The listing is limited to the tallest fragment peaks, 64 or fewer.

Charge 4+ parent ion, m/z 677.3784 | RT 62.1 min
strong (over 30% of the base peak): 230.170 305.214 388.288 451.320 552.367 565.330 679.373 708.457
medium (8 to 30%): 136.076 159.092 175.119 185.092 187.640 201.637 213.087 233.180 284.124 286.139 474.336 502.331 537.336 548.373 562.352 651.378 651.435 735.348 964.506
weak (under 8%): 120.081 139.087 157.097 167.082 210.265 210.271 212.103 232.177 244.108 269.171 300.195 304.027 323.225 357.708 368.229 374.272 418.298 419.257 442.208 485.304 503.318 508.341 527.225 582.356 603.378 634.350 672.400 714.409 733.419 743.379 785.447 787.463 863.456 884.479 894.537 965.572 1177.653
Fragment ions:
ion	m/z
y1	451.320
y2	552.367
y3	651.435
y4	708.457
y5	894.537
y6	965.572
y8	1177.653
b2	565.330
b3	679.373
b5	863.456
a1	374.272
a2	537.336
a3	651.378
int GV	157.097
int PS-H2O	167.082
int PS	185.092
int NP	212.103
int PD	213.087
int WG	244.108
int PDA	284.124
int PDAWG	527.225
Y immonium	136.076
W immonium	159.092
whole tag	305.214
Candidate: [+304.2071]-PYNPSM[+15.9949]SK[+304.2071]PDAWGVTK[+304.2071] (very likely, 90%)
Modified residues: a TMTpro tag on the N-terminus, oxidation on M6, a TMTpro tag on K8 and a TMTpro tag on K16 | Formula: C104[13C]21H195N23[15N]6O34S | Monoisotopic mass: 2705.4669 Da | Matched intensity: 66% | Bonds covered: 10 of 15 | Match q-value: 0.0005 | Observed mass: 2705.484 Da | Order taken from the database: P1-Y2, P4-S5, M6-K8, P9-D10

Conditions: Organism: Rattus norvegicus. Tissue lysed in RIPA buffer with inhibitors; SP3 digestion with trypsin; TMTpro 16-plex labelling; two fractions; nano-LC (UltiMate 3000, NanoMate ESI) on Q Exactive HF, top-15 data-dependent acquisition. Sample details: strain: Wistar (RjHan:WI), male; material: liver; fraction: 2. Digestion protease: trypsin. Run on Q Exactive HF, fragmented with HCD.